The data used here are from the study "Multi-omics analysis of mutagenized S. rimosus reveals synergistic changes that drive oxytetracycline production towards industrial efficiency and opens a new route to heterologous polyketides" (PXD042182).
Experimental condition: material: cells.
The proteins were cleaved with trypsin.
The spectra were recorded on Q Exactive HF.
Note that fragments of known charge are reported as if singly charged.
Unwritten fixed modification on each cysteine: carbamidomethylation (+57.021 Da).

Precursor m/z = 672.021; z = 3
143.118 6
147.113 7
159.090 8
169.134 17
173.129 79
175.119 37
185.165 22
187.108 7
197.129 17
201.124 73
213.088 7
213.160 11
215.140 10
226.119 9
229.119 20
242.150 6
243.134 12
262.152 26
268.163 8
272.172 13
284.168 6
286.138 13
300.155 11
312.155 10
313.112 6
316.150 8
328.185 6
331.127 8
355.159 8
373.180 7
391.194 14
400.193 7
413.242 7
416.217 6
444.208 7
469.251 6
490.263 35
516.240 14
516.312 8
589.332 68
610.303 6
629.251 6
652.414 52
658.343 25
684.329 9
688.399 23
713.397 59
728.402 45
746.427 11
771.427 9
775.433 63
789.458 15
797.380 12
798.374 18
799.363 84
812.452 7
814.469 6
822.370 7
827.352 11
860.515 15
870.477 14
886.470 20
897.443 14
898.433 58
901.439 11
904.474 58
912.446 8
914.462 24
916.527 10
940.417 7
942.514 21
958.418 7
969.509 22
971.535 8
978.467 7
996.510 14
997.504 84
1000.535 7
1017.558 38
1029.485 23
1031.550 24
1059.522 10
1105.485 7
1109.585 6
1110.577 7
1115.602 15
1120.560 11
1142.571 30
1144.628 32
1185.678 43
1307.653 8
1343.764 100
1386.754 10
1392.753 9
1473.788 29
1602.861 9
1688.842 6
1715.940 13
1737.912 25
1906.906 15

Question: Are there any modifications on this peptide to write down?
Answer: Yes. On the peptide: deamidation on N6.

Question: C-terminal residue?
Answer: R = arginine.

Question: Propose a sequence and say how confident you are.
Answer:
* TDRPVN[Deamidated]DVVIESVVVESR - 0.95

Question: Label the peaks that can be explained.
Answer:
175.12 → y1
262.15 → y2
312.16 → internal PVN[Deamidated]
316.15 → internal ESV
328.19 → internal VVE
373.18 → b3
391.19 → y3
490.26 → y4
589.33 → y5
684.33 → b6
688.40 → y6
775.43 → y7
799.36 → b7
886.47 → y8-H2O
898.43 → b8
904.47 → y8
997.50 → b9
1000.54 → y9-NH3
1017.56 → y9
1110.58 → b10

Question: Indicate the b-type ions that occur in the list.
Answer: b3, b6, b7, b8, b9 and b10.

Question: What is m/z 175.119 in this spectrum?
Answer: The peak at m/z 175.119 is y1: the last residue (R), charge 1+.

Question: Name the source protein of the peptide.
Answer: Peptidyl-prolyl cis-trans isomerase (cypB, A0ABY3Z7H8), residues 158 to 175.

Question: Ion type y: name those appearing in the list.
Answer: y1, y2, y3, y4, y5, y6, y7, y8 and y9.